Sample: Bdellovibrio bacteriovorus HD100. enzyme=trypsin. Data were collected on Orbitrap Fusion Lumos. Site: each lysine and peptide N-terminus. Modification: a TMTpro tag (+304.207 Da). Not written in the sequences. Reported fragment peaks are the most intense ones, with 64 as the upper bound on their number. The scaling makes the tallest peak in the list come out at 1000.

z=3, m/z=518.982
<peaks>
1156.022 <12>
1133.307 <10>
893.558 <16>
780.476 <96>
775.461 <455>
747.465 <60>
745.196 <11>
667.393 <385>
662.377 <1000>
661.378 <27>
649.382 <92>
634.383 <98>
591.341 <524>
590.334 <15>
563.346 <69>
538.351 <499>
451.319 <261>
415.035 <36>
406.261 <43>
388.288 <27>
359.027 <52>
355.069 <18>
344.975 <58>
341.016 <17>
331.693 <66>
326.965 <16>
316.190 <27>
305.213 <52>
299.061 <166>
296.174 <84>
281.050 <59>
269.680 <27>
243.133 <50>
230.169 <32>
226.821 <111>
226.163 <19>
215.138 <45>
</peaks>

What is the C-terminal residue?
The residue is lysine (K).

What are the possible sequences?
TNAALIESK, confident

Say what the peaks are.
451.319 [y1], 226.163 [y1^2+], 538.351 [y2], 269.680 [y2^2+], 667.393 [y3], 780.476 [y4], 893.558 [y5], 406.261 [b1], 591.341 [b3], 662.377 [b4], 775.461 [b5], 649.382 [y3-18], 563.346 [a3], 634.383 [a4], 747.465 [a5], 215.138 [int. IE-28], 243.133 [int. IE], 305.213 [tag ion]

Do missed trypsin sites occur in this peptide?
Zero.

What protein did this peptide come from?
Putative Ni,Fe-hydrogenase I cytochrome b subunit (Bd1410, Q6MN52), residues 43 to 51.